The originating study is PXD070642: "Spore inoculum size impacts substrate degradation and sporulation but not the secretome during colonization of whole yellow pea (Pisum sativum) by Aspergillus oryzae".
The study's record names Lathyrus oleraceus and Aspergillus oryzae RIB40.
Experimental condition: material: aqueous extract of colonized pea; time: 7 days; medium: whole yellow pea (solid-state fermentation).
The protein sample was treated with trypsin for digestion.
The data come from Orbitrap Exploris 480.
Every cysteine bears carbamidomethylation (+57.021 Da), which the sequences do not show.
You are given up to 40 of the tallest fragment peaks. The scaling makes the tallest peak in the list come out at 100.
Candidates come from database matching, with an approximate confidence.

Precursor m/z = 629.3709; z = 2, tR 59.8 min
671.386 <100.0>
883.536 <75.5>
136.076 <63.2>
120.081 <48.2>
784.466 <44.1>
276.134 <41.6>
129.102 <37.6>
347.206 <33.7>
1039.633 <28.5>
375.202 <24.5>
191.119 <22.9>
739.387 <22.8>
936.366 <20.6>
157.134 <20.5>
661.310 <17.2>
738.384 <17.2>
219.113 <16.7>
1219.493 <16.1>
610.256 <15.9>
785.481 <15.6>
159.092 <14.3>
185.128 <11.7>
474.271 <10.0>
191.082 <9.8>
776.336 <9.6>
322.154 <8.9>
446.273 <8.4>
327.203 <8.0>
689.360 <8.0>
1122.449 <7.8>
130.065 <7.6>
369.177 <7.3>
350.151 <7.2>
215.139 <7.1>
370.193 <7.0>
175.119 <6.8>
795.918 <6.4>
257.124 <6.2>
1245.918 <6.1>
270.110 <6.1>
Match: FAGVVLPGQTLR (near certain, 99%)
PTMs: none; Elemental formula: C58H96N16O15; Monoisotopic mass: 1256.7241 Da; Precursor error: +2.5 ppm; Matched intensity: 56%; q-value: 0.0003; Neutral mass: 1256.727 Da; Order not fixed by the main ion series: F1-A2, P7-L11
Identified fragments:
671.386 <100.0> "y6"
883.536 <75.5> "y8"
136.076 <63.2> "unassigned"
120.081 <48.2> "Imm-F"
784.466 <44.1> "y7"
276.134 <41.6> "b3"
129.102 <37.6> "unassigned"
347.206 <33.7> "a4"
1039.633 <28.5> "y10"
375.202 <24.5> "b4"
191.119 <22.9> "a2"
739.387 <22.8> "unassigned"
936.366 <20.6> "unassigned"
157.134 <20.5> "unassigned"
661.310 <17.2> "unassigned"
738.384 <17.2> "unassigned"
219.113 <16.7> "b2"
1219.493 <16.1> "unassigned"
610.256 <15.9> "unassigned"
785.481 <15.6> "unassigned"
159.092 <14.3> "unassigned"
185.128 <11.7> "unassigned"
474.271 <10.0> "b5"
191.082 <9.8> "unassigned"
776.336 <9.6> "unassigned"
322.154 <8.9> "unassigned"
446.273 <8.4> "a5"
327.203 <8.0> "internal-AGVV"
689.360 <8.0> "unassigned"
1122.449 <7.8> "unassigned"
130.065 <7.6> "unassigned"
369.177 <7.3> "unassigned"
350.151 <7.2> "unassigned"
215.139 <7.1> "internal-TL"
370.193 <7.0> "unassigned"
175.119 <6.8> "y1"
795.918 <6.4> "unassigned"
257.124 <6.2> "unassigned"
1245.918 <6.1> "unassigned"
270.110 <6.1> "unassigned"
Probably co-isolated: GVYWCPWCDGYEHR [z=3] - 776.336 = y6 | 936.366 = y7 | 1122.449 = y8 | 1219.493 = y9